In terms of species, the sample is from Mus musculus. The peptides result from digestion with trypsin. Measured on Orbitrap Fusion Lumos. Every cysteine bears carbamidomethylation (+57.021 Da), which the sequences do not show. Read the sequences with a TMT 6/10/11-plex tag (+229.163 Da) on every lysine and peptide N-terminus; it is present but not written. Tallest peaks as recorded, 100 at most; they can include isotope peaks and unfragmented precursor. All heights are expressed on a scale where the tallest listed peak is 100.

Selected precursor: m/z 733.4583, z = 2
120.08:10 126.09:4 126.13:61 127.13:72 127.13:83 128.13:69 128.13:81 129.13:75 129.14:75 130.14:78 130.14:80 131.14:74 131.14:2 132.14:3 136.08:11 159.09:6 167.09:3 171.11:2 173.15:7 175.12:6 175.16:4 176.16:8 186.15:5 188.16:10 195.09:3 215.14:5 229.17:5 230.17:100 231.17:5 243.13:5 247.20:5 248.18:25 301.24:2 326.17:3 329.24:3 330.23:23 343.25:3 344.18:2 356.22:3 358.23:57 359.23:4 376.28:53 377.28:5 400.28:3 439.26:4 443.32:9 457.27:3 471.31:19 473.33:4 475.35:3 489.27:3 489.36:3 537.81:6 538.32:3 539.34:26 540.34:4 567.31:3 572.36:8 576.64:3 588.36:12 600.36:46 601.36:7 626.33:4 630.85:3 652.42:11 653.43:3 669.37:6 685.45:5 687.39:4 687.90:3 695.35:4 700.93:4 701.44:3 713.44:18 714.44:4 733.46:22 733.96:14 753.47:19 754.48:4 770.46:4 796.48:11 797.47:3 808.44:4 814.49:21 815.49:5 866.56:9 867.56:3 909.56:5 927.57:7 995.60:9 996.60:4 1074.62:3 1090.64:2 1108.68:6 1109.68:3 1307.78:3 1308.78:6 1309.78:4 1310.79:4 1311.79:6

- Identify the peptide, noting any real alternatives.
  QIEITIYK
Est. probability: 99%

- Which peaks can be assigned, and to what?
  126.13 -> tag reporter, 127.13 -> tag reporter, 127.13 -> tag reporter, 128.13 -> tag reporter, 128.13 -> tag reporter, 129.13 -> tag reporter, 129.14 -> tag reporter, 130.14 -> tag reporter, 130.14 -> tag reporter, 131.14 -> tag reporter, 131.14 -> tag reporter, 132.14 -> tag reporter M+1, 136.08 -> imm. Y, 215.14 -> internal IT, 230.17 -> cleaved tag, 231.17 -> cleaved tag M+1, 243.13 -> internal IE, 326.17 -> internal EIT-H2O, 330.23 -> a1, 344.18 -> internal EIT, 356.22 -> internal IEI, 358.23 -> b1, 359.23 -> b1 M+1, 376.28 -> y1, 377.28 -> y1 M+1, 443.32 -> a2, 457.27 -> internal IEIT, 471.31 -> b2, 539.34 -> y2, 540.34 -> y2 M+1, 572.36 -> a3, 600.36 -> b3, 601.36 -> b3 M+1, 652.42 -> y3, 653.43 -> y3 M+1, 685.45 -> a4, 713.44 -> b4, 714.44 -> b4 M+1, 733.46 -> precursor++, 733.96 -> precursor++ M+1, 753.47 -> y4, 754.48 -> y4 M+1, 796.48 -> b5-H2O, 797.47 -> b5-H2O M+1, 814.49 -> b5, 815.49 -> b5 M+1, 866.56 -> y5, 867.56 -> y5 M+1, 909.56 -> b6-H2O, 927.57 -> b6, 995.60 -> y6, 996.60 -> y6 M+1, 1090.64 -> b7, 1108.68 -> y7, 1109.68 -> y7 M+1

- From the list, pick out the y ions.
  y1, y2, y3, y4, y5, y6 and y7.

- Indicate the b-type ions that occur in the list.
  b1, b2, b3, b4, b5, b6 and b7.

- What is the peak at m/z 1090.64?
  The peak at m/z 1090.64 is the ion b7, which here means the first 7 residues (QIEITIY), charge 1+.

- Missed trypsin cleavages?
  Missed sites: 0.